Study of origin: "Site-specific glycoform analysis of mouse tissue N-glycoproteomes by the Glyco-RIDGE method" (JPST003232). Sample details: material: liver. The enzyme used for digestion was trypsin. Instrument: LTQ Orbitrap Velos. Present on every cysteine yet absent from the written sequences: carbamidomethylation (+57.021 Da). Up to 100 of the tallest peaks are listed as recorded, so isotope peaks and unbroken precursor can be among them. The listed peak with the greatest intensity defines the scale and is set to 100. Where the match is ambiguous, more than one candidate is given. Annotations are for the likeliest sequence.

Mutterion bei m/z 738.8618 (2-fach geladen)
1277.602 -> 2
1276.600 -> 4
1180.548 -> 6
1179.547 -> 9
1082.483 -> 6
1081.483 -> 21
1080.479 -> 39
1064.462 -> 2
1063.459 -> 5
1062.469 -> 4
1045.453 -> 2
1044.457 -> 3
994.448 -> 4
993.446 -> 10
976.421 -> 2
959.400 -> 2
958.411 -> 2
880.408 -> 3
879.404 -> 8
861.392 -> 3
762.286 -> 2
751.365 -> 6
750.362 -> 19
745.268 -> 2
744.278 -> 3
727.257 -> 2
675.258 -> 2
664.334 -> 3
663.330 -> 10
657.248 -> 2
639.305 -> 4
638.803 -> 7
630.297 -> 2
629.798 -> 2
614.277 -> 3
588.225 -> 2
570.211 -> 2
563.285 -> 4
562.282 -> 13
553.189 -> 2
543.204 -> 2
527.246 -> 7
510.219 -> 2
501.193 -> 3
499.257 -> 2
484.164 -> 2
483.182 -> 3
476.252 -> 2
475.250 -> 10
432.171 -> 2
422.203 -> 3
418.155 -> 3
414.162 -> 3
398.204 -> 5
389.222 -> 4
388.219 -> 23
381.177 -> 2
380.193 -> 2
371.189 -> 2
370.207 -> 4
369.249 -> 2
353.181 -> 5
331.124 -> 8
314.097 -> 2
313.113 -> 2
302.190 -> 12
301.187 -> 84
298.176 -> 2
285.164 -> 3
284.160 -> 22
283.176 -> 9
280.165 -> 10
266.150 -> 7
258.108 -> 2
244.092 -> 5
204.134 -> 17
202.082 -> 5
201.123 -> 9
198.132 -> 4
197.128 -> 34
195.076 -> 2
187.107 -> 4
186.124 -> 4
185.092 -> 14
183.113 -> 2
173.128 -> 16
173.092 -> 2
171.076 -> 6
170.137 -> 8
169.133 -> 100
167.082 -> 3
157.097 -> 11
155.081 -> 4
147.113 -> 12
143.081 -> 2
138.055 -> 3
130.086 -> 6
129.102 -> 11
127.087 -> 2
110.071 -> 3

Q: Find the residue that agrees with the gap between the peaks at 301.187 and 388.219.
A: For a gap of 87.032, the match is serine (S), with residue mass 87.032.

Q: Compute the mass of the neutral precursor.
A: 1475.709 Da, where the mass equals 2 times (m/z − 1.00728).

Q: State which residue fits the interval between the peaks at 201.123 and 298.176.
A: Gap: 97.053 | Match: proline (P) | Residue mass: 97.053

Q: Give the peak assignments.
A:
PV-CO internal 169.133
y3 301.187
y11 1080.479
PV internal 197.128
y4 388.219
y3-NH3 284.160
y11 M+1 1081.483
y8 750.362
y2 204.134
a2 173.128
SP internal 185.092
y6 562.282
y1 147.113
y3 M+1 302.190
y1-H2O 129.102
SP-CO internal 157.097
y7 663.330
y5 475.250
y10 993.446
b3-H2O 280.165
b2 201.123
y12 1179.547
y3-H2O 283.176
y9 879.404
PV-CO internal M+1 170.137
SNE internal 331.124
y13 2+ 638.803
PVSNE internal 527.246
y8 M+1 751.365
y1-NH3 130.086
y12 M+1 1180.548
y11 M+2 1082.483
SN internal 202.082
y11-NH3 1063.459
NE internal 244.092
PVSN internal 398.204
y11-H2O 1062.469
y2-H2O 186.124
y4 M+1 389.222
y10 M+1 994.448
y13 2+ M+1 639.305
y13 1276.600
PG internal 155.081
y4-H2O 370.207
y6 M+1 563.285
y2-NH3 187.107
PV internal M+1 198.132
y9 M+1 880.408
PVSNES internal 614.277
y7 M+1 664.334
SNES internal 418.155
y9-H2O 861.392
SP-H2O internal 167.082
y3-NH3 M+1 285.164
y13-H2O 2+ M+1 630.297
y13-H2O 2+ 629.798
PG-CO internal 127.087
y13 M+1 1277.602
y10-NH3 976.421
y5 M+1 476.252
y4-NH3 371.189
y11-NH3 M+1 1064.462
b2-H2O 183.113
SNE-H2O internal 313.113
NEST internal 432.171
b3 298.176

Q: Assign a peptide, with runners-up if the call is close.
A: ISPVSNESTSSSPGK
ID confidence: 0.99

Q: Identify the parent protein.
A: Peroxisomal membrane protein PEX14 (Pex14, Q9R0A0), residues 264 to 278.

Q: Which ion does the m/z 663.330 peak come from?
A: The ion y7 accounts for m/z 663.330: the last 7 residues (TSSSPGK), charge 1+.

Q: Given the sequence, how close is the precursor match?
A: Referenced to the computed m/z of 738.8625, the error is -0.9 ppm.

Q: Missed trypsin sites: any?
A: None.